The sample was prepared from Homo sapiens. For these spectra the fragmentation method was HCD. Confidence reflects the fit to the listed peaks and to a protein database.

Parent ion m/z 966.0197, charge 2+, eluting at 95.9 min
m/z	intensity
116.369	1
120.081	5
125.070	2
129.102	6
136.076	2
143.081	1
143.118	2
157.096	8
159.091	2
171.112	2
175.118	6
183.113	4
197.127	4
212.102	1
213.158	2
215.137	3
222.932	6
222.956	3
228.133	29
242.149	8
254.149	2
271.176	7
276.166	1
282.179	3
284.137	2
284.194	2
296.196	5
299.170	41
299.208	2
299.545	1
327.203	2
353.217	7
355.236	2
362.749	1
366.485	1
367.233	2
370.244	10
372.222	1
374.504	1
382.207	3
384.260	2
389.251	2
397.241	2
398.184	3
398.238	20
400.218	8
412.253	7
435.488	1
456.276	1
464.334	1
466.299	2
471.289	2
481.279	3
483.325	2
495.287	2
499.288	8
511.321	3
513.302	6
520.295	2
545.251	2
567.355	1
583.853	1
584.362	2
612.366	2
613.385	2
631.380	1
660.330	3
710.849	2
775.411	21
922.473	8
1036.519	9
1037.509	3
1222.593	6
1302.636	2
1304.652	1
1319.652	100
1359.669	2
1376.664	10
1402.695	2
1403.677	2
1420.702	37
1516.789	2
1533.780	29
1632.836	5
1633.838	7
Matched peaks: 175.118 [y1], 276.166 [y2], 389.251 [y3], 520.295 [y4], 775.411 [y7], 922.473 [y8], 1036.519 [y9], 1222.593 [y10], 1319.652 [y11], 660.330 [y11++], 1420.702 [y12], 710.849 [y12++], 1533.780 [y13], 1632.836 [y14], 157.096 [b2], 228.133 [b3], 299.170 [b4], 398.238 [b5], 511.321 [b6], 612.366 [b7], 372.222 [y3-NH3], 1302.636 [y11-NH3], 1402.695 [y12-H2O], 1403.677 [y12-NH3], 129.102 [a2], 271.176 [a4], 370.244 [a5], 483.325 [a6], 143.081 [int. AA], 143.118 [int. VA-CO], 171.112 [int. VA], 197.127 [int. IT-H2O], 213.158 [int. VI], 215.137 [int. IT], 242.149 [int. VAA], 284.137 [int. PW], 284.194 [int. AVI], 545.251 [int. PWNF], 120.081 [immonium F], 159.091 [immonium W], 1633.838 [y14 iso1]
Candidates, best first:
1) GVAAVITPWNFPSAMITR | strong, 90%
PTMs: none; Elemental formula: C89H139N23O23S; Precursor error: +5.9 ppm; Intensity explained: 76%; From protein: Succinate-semialdehyde dehydrogenase, mitochondrial (ALDH5A1, P51649); Protein's organism: Homo sapiens; Residues the ladder does not order: G1-V2, P12-A14